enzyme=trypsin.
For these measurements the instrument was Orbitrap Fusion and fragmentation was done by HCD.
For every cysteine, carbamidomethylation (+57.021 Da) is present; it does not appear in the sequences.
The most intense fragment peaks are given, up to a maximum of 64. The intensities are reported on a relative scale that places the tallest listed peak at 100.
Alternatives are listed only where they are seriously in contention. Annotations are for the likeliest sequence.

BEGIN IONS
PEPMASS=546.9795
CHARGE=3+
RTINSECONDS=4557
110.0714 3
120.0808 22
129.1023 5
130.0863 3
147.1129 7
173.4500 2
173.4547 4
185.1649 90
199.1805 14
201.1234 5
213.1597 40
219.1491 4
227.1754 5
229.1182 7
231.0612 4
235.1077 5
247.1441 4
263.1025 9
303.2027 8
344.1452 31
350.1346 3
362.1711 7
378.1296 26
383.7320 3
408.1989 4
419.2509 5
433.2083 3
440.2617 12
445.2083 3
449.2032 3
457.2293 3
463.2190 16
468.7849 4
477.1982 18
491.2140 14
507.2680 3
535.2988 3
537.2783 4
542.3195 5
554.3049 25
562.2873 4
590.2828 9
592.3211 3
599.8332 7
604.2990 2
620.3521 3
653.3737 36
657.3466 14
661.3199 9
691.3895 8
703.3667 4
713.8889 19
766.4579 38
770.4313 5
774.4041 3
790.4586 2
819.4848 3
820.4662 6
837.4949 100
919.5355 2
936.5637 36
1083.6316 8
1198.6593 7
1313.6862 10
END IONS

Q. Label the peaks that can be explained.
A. 147.1129 y1, 303.2027 y3, 440.2617 y4, 554.3049 y5, 653.3737 y6, 766.4579 y7, 383.7320 y7++, 837.4949 y8, 419.2509 y8++, 936.5637 y9, 468.7849 y9++, 1083.6316 y10, 542.3195 y10++, 1198.6593 y11, 599.8332 y11++, 1313.6862 y12, 657.3466 y12++, 713.8889 y13++, 770.4313 y14++, 213.1597 b2, 703.3667 b6, 129.1023 y1-H2O, 130.0863 y1-NH3, 537.2783 y5-NH3, 820.4662 y8-NH3, 919.5355 y9-NH3, 185.1649 a2, 199.1805 int(LI-CO), 201.1234 int(ID-CO), 219.1491 int(FV-CO), 227.1754 int(LI), 229.1182 int(ID), 231.0612 int(DD), 235.1077 int(DF-CO), 247.1441 int(FV), 263.1025 int(DF), 344.1452 int(IDD), 362.1711 int(DFV), 378.1296 int(DDF), 408.1989 int(VNHG), 433.2083 int(DFVA), 457.2293 int(LIDD), 477.1982 int(DDFV), 491.2140 int(IDDF), 110.0714 immonium H, 120.0808 immonium F

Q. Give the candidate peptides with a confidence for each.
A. VLIDDFVALVNHGVK (very strong)

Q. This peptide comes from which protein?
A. DUF945 domain-containing protein (SMUL_0595, A0AA86AJI4, Sulfurospirillum multivorans), residues 348 to 362.

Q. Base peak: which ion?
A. What appears at m/z 837.4949 is y8, namely the last 8 residues (ALVNHGVK), charge 1+.

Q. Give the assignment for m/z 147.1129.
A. m/z 147.1129 represents y1, namely the last residue (K), charge 1+.